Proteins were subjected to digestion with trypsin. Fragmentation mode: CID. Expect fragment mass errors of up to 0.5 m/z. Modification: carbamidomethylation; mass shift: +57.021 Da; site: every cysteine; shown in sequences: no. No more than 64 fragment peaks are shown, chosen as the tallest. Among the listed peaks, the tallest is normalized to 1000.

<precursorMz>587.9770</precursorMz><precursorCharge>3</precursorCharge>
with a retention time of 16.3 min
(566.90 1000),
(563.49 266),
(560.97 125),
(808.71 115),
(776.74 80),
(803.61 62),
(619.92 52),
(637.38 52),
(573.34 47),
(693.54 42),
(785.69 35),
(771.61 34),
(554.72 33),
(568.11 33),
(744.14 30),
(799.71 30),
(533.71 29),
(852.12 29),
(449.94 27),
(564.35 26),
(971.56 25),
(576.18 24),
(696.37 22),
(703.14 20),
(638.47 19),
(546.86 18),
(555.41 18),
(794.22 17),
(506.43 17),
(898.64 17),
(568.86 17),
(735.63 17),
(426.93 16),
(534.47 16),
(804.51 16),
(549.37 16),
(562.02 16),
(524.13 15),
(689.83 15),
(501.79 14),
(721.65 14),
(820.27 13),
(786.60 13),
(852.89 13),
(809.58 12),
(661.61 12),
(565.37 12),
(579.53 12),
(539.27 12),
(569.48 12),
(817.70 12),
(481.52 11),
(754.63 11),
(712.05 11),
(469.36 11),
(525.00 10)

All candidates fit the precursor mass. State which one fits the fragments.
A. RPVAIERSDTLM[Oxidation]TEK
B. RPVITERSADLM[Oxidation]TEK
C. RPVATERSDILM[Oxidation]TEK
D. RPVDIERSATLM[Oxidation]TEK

RPVITERSADLM[Oxidation]TEK (B).

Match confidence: firm
Peak identities: 533.71 -> y9++; 563.49 -> b10++; 566.90 -> b5; 619.92 -> b11++; 808.71 -> b14++